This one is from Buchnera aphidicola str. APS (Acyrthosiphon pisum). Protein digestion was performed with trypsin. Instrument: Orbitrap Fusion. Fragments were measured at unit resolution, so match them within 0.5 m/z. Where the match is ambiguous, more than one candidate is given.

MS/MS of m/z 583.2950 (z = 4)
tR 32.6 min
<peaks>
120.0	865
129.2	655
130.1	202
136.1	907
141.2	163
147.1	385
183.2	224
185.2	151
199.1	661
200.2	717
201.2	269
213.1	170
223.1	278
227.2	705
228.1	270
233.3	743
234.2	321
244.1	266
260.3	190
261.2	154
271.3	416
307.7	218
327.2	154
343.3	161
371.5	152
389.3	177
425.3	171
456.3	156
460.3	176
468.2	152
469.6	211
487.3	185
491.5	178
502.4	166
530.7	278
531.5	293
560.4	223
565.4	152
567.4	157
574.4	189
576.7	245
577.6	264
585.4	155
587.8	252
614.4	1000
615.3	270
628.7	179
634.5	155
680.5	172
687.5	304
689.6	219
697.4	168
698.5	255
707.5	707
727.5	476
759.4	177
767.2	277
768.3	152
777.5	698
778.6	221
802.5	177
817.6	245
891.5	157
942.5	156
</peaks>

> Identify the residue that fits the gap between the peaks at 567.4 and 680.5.
Gap 113.1: leucine or isoleucine (L/I), residue mass 113.1.

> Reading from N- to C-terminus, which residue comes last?
K, lysine.

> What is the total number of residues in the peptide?
19 residues in total.

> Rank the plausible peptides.
FIEGSYTSYYDKVPLKYEK (99%)

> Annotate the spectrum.
147.1 → y1+
567.4 → y4+
680.5 → y5+
389.3 → y6++
560.4 → y9++
767.2 → y12++
817.6 → y13++
942.5 → y15++
697.4 → b6+
129.2 → y1-H2O+
233.3 → a2+
777.5 → y6+ or b13++
120.0 → immonium F
136.1 → immonium Y

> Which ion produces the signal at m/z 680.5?
m/z 680.5, ion y5+, the last 5 residues (LKYEK), charge 1+.